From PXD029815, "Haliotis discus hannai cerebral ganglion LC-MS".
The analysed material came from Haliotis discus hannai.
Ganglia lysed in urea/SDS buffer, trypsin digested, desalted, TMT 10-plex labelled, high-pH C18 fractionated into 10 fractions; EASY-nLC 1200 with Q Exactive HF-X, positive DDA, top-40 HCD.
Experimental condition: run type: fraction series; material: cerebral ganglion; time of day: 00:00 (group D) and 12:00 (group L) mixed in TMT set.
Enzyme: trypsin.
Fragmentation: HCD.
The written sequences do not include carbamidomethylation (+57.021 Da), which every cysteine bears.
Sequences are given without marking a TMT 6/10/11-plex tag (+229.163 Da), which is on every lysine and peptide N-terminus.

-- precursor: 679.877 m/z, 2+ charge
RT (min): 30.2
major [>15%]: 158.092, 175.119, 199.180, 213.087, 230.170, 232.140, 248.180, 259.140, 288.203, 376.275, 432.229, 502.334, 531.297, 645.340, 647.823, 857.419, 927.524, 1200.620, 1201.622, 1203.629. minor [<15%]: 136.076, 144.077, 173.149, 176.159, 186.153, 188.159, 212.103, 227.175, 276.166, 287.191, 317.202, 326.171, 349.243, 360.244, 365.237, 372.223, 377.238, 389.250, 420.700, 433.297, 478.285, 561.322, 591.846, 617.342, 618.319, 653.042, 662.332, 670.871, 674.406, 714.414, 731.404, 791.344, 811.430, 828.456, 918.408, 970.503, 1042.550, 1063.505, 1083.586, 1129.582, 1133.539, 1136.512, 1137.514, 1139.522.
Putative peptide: SDVNPDIITR
Certainty: very strong
Other possibilities: none in contention
Elemental formula: C55[13C]4H100N15[15N]O20
Monoisotopic mass: 1357.7404 Da
Explained intensity: 63%
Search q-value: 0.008
Neutral mass: 1357.739 Da
Cleavage: one end was not made by the enzyme
Peaks accounted for: 158.092 y1-NH3, 175.119 y1, 199.180 internal-II-CO, 212.103 internal-NP, 213.087 internal-PD, 227.175 internal-II, 230.170 tag ion, 259.140 y2-NH3, 276.166 y2, 317.202 b1, 326.171 internal-PDI, 372.223 y3-NH3, 389.250 y3, 432.229 b2, 502.334 y4, 531.297 b3, 617.342 a4, 645.340 b4, 670.871 prec-H2O 2+, 714.414 y6, 811.430 y7-NH3, 828.456 y7, 857.419 b6, 927.524 y8, 970.503 b7, 1042.550 y9, 1083.586 b8